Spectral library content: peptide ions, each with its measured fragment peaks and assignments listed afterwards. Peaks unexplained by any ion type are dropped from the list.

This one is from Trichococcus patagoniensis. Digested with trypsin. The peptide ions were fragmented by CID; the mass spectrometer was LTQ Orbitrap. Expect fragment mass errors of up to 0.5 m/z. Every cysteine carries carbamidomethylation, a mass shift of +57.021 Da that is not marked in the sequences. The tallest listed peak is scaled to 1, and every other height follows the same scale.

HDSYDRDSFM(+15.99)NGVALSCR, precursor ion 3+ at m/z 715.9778
	253.11  0.173 (b2)
	562.27  0.110 (b9++)
	606.33  0.467 (y5)
	618.18  0.072 (b5)
	635.82  0.232 (b10++)
	692.79  0.052 (b11++)
	721.25  0.052 (b12++)
	770.81  0.299 (b13++)
	806.44  0.152 (b14++)
	876.33  0.102 (y8)
	904.14  0.339 (y15++)
	906.83  0.101 (b16++)
	947.51  1.000 (y16++)
	1004.87  0.649 (y17++)
Posterior probability: 0.99

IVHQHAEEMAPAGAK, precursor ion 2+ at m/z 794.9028
	350.07  0.081 (b3)
	443.13  0.222 (y5)
	444.10  0.052 (y5 isotope)
	478.09  0.193 (b4)
	587.23  0.132 (a5)
	686.17  0.375 (b6)
	687.07  0.076 (b6 isotope)
	688.61  1.000 (y13++)
	721.70  0.322 (b14++)
	738.31  0.056 (y14++)
	785.53  0.283 (p-H2O++)
	903.27  0.312 (y9)
	944.33  0.285 (b8)
	974.30  0.360 (y10)
	1111.22  0.642 (y11)
	1112.22  0.262 (y11 isotope)
	1146.37  0.570 (b10)
	1147.43  0.257 (b10 isotope)
	1222.31  0.285 (y12-NH3)
	1243.47  0.055 (b11)
	1314.42  0.096 (b12)
Posterior probability: 0.99